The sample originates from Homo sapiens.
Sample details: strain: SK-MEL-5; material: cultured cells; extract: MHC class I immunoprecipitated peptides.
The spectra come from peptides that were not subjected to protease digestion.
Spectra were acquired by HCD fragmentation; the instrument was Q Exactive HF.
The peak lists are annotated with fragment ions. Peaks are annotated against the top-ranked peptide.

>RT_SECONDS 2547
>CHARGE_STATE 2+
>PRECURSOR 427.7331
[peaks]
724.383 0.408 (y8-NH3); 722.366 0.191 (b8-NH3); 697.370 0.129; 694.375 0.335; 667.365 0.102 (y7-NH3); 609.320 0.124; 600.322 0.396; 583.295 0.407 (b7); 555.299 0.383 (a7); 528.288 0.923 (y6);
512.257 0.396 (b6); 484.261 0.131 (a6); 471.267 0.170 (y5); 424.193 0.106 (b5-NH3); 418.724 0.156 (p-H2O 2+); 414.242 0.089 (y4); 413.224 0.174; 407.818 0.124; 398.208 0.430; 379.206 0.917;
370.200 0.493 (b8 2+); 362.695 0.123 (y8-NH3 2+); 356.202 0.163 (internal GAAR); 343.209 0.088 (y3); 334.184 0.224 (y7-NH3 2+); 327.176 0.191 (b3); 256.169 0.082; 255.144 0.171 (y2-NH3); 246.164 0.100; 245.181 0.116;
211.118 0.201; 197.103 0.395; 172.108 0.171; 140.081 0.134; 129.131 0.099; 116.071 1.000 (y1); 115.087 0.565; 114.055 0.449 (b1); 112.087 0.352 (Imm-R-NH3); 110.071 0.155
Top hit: (ac)-AGRGGAARP, high
Modified residues: acetylation on the N-terminus
Molecular formula: C34H59N15O11
Theoretical neutral mass: 853.4518 Da
Precursor mass error: -0.2 ppm
Explained intensity: 59%
Bonds covered: 7 of 8
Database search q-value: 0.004
Protein: Ras-related protein Rab-5C (RAB5C, P51148)
Location: 2-10
Neutral mass: 853.452 Da
Residues the ladder does not order: G2-R3